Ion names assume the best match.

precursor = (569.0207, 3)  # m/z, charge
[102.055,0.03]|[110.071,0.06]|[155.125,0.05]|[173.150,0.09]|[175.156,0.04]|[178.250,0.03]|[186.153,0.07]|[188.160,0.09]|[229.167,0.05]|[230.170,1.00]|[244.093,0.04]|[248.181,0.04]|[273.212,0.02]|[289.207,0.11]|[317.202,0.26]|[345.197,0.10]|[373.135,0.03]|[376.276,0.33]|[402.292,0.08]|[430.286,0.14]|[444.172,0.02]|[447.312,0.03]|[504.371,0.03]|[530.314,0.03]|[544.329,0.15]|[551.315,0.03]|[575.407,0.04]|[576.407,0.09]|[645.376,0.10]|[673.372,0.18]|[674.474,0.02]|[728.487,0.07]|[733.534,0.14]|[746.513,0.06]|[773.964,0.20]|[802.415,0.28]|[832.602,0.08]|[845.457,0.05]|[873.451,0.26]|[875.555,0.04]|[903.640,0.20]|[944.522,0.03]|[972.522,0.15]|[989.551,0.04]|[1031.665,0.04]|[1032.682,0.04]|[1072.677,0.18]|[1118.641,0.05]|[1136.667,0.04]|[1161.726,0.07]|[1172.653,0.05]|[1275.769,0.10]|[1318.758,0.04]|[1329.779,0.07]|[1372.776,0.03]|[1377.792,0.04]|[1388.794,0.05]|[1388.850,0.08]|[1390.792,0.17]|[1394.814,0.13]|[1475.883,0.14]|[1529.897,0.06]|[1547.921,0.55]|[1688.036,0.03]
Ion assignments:
376.276: y1
733.534: y2
832.602: y3
903.640: y4
1032.682: y5
1161.726: y6
1275.769: y7
1388.850: y8
317.202: b1
430.286: b2
544.329: b3
673.372: b4
802.415: b5
873.451: b6
972.522: b7
1329.779: b8
289.207: a1
402.292: a2
645.376: a4
845.457: a6
944.522: a7
373.135: internal-NEE
444.172: internal-NEEA
102.055: imm. E
230.170: whole tag
Ranked matches: {"(tmt)-SLNEEAVK(tmt)K(tmt)": "99%"}
PTMs: a TMT 6/10/11-plex tag on the N-terminus, a TMT 6/10/11-plex tag on K8 and a TMT 6/10/11-plex tag on K9
Error: +0.7 ppm
Matched intensity: 57%
Cleavages seen: 8 of 8
Observed mass: 1704.040 Da

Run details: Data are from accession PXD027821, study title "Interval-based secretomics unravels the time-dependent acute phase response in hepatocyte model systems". The sample originates from Homo sapiens. Experimental condition: material: secretome (cell culture supernatant). The digesting enzyme was trypsin. Run on Q Exactive.